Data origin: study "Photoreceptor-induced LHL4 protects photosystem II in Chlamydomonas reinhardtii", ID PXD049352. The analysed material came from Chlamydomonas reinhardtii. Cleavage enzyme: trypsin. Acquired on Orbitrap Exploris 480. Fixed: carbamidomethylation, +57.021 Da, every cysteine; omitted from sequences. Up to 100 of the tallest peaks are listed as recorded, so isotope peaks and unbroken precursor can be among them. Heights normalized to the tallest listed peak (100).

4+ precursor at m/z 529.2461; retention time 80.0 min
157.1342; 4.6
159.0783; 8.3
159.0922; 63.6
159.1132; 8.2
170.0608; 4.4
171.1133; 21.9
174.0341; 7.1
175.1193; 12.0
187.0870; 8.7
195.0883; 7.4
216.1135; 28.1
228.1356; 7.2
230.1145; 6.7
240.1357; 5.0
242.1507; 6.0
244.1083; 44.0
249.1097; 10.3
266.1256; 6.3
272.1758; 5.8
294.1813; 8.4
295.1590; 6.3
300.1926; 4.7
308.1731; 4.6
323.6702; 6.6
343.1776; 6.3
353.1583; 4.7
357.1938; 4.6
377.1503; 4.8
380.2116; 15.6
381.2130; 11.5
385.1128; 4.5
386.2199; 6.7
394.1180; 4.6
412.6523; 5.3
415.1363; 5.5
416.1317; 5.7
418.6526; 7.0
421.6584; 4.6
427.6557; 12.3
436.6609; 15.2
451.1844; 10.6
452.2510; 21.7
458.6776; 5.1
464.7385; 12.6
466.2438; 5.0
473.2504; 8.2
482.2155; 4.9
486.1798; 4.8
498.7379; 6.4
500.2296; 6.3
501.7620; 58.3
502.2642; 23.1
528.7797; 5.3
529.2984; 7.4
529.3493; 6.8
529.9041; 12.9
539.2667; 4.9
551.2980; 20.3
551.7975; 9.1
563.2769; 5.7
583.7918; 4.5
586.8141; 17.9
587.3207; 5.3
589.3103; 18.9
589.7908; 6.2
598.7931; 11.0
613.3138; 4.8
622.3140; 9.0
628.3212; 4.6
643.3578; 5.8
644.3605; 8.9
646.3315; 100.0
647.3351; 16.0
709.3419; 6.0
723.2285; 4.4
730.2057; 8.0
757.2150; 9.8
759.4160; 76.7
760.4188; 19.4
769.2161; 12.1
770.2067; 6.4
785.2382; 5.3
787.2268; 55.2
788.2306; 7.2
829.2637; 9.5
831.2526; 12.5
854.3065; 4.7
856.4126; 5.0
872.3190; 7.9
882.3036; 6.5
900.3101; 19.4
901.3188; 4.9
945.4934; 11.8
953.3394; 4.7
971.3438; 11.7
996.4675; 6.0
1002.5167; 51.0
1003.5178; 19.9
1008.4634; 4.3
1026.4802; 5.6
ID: TGAMNSGDGIAVGWLGHASFK with a potassium ion in place of a proton (+37.956 Da) (unlocalised) [90%]
Source protein: Photosystem II CP47 reaction center protein (psbB, P37255); Observed mass: 2112.955 Da
Ions assigned:
294.1813,y2
452.2510,y4
589.3103,y5
295.1590,y5^2
646.3315,y6
323.6702,y6^2
216.1135,y6^3
759.4160,y7
380.2116,y7^2
945.4934,y8
473.2504,y8^2
1002.5167,y9
501.7620,y9^2
551.2980,y10^2
586.8141,y11^2
643.3578,y12^2
159.0783,b2
230.1145,b3
829.2637,b9
628.3212,y6-H2O
464.7385,y8-NH3^2
171.1133,int. GI
195.0883,int. GH
228.1356,int. AVG
242.1507,int. GIA
244.1083,int. GW
266.1256,int. GHA
308.1731,int. LGH
343.1776,int. VGW
353.1583,int. GHAS
357.1938,int. GWL
159.0922,immonium W
502.2642,y9^2 iso1
551.7975,y10^2 iso1
587.3207,y11^2 iso1
647.3351,y6 iso1
760.4188,y7 iso1
1003.5178,y9 iso1